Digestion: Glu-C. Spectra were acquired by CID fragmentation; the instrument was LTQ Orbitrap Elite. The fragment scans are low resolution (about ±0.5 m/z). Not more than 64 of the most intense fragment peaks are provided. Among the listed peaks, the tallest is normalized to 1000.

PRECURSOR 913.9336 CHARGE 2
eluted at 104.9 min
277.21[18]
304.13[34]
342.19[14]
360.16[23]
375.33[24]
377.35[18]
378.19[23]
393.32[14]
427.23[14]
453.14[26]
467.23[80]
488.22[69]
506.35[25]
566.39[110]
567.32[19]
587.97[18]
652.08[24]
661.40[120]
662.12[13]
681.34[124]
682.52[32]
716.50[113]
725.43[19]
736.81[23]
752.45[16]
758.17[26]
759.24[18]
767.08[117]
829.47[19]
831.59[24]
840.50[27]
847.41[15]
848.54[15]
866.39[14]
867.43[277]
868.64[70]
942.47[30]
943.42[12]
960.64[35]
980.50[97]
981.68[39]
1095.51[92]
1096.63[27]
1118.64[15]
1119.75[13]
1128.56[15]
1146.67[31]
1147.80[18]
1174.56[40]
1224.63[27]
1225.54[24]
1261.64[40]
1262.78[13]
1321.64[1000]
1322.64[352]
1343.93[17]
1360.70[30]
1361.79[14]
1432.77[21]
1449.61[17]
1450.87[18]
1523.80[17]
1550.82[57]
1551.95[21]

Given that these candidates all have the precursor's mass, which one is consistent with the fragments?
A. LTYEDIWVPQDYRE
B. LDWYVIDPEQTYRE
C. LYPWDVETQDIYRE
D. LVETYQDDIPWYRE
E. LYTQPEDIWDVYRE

LYTQPEDIWDVYRE, option E. In terms of matched b and y ions, the counts are 8 for A, 5 for B, 7 for C, 7 for D and 23 for E.

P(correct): 0.99
Interpreted peaks:
- y10, 1321.64
- y10 iso1, 1322.64
- y6, 867.43
- y5, 681.34
- y10^2, 661.40
- y12-H2O^2, 767.08
- y11-H2O^2, 716.50
- y4, 566.39
- y7, 980.50
- y8, 1095.51
- y3, 467.23
- b4-H2O, 488.22
- y12, 1550.82
- b10, 1261.64
- y7 iso1, 981.68
- b8, 960.64
- y2, 304.13
- y5 iso1, 682.52
- b9, 1146.67
- b11, 1360.70
- b8-H2O, 942.47
- y8 iso1, 1096.63
- b13^2, 840.50
- y9, 1224.63
- b4, 506.35
- y9 iso1, 1225.54
- b3, 378.19
- b3-H2O, 360.16
- y11-NH3, 1432.77
- y12 iso1, 1551.95
- y4 iso1, 567.32
- b9 iso1, 1147.80
- b2, 277.21
- b7, 847.41
- b9-H2O, 1128.56
- b11 iso1, 1361.79
- b10 iso1, 1262.78